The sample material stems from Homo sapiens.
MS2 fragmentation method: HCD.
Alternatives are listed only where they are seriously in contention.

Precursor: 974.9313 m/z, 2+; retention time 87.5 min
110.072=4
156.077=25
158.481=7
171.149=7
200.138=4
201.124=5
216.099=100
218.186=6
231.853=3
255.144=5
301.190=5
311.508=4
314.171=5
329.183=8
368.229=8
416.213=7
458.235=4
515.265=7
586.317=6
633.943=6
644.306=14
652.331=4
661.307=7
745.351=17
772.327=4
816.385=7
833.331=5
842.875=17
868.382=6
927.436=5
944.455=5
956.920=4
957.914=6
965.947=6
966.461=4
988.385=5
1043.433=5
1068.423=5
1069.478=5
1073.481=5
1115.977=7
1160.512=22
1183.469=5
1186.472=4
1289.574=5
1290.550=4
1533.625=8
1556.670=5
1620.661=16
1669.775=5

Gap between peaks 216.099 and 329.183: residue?
A difference of 113.084 is observed; it matches leucine or isoleucine (L/I), residue mass 113.084.

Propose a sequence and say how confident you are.
TNISDEESEQATEM[Oxidation]LVH
Reliability: 0.99

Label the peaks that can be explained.
- y1, 156.077
- y2, 255.144
- y3, 368.229
- y4, 515.265
- y5, 644.306
- y6, 745.351
- y7, 816.385
- y8, 944.455
- y9, 1073.481
- y10, 1160.512
- y11, 1289.574
- y13, 1533.625
- y14, 1620.661
- b2, 216.099
- b3, 329.183
- b4, 416.213
- y8-NH3, 927.436
- y14-CH4SO, 1556.670
- b9-NH3, 988.385
- b11-H2O, 1186.472
- a3, 301.190
- int. IS, 201.124
- immonium H, 110.072

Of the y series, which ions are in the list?
y1, y2, y3, y4, y5, y6, y7, y8, y9, y10, y11, y13 and y14.

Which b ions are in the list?
b2, b3 and b4.

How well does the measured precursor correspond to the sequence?
Using the theoretical m/z of 974.9257, one obtains an error of +5.8 ppm.

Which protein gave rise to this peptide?
Vinculin (VCL, P18206), residues 1077 to 1093.